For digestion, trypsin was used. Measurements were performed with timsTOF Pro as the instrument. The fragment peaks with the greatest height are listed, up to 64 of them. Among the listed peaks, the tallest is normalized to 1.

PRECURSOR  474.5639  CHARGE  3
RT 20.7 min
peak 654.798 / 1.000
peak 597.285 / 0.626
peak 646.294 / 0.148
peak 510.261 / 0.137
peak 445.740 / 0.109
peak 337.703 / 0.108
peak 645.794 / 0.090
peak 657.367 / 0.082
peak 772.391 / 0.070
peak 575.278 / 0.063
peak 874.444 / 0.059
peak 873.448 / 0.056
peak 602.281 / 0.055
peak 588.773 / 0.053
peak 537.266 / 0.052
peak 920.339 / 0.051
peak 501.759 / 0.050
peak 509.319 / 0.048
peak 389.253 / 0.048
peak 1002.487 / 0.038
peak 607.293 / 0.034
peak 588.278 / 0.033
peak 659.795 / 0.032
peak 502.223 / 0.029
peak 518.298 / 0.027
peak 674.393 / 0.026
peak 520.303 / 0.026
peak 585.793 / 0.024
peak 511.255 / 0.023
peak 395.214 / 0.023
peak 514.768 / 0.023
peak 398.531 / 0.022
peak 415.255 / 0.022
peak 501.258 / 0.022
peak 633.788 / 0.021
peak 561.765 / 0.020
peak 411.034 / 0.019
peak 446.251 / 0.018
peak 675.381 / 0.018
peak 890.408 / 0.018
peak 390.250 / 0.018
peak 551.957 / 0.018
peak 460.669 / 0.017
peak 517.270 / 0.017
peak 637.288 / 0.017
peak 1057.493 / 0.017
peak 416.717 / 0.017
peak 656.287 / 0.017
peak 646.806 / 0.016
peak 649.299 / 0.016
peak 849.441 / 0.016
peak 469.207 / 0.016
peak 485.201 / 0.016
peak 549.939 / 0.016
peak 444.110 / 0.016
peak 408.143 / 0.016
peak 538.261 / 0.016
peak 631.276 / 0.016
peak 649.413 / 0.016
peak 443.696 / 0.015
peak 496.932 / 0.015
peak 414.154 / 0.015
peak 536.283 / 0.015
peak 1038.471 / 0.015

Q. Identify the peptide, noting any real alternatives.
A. LDC(+71.04)ETDREITR - 99%

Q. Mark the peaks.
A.
654.798: y10 2+
597.285: y9 2+
646.294: y10-NH3 2+
510.261: y8 2+
445.740: y7 2+
337.703: y5 2+
645.794: y10-H2O 2+
657.367: y5-NH3
772.391: y6-NH3
874.444: y7-NH3 13C
873.448: y7-NH3
588.773: y9-NH3 2+
389.253: y3
1002.487: y8-NH3
588.278: y9-H2O 2+
518.298: y4
674.393: y5
395.214: y6 2+
443.696: b7-H2O 2+

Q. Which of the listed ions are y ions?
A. y3, y4, y5, y6, y7, y8, y9 and y10.

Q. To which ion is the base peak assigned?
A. m/z 654.798: y10 2+, the last 10 residues (DCETDREITR), charge 2+.